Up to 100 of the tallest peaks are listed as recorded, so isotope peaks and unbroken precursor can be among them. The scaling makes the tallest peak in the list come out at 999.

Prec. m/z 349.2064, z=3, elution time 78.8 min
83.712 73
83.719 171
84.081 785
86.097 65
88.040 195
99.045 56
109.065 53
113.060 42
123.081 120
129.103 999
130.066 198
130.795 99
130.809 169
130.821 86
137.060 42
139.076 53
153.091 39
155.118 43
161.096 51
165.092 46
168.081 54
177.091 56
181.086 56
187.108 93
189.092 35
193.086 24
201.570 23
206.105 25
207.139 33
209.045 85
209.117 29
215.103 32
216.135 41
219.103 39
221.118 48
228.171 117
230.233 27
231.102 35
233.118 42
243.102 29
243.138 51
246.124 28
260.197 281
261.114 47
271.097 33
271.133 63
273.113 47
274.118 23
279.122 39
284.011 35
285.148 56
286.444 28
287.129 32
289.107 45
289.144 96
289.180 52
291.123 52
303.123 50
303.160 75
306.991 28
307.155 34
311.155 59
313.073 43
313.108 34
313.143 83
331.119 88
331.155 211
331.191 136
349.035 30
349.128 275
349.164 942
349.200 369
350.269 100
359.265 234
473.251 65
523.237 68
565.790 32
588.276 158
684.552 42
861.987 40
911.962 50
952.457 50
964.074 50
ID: KSWADVVKL
Posterior probability: 90%
Other possibilities: n/a
Calculated mass: 1044.5968 Da; Error: +0.6 ppm; Share of listed intensity explained: 21%; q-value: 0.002; Source protein: Proliferation marker protein Ki-67 (MKI67, P46013); Observed mass: 1044.597 Da; Order taken from the database: K1-S2, W3-A4, K8-L9
Explained peaks:
- y2 +KL, 260.20
- y3 +V, 359.27
- b2 +KS, 216.14
- b4 +WA, 473.25
- b5 +D, 588.28
- imm K-NH3, 84.08
- imm L/I, 86.10
- imm D, 88.04

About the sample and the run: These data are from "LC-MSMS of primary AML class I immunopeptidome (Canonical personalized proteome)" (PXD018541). The sample was sourced from Homo sapiens. Conditions of this sample: material: leukemic blasts; clinical group: acute myeloid leukemia; extract: MHC class I peptides. Take into account that no protease digestion was applied to these peptides. The instrument was Q Exactive HF.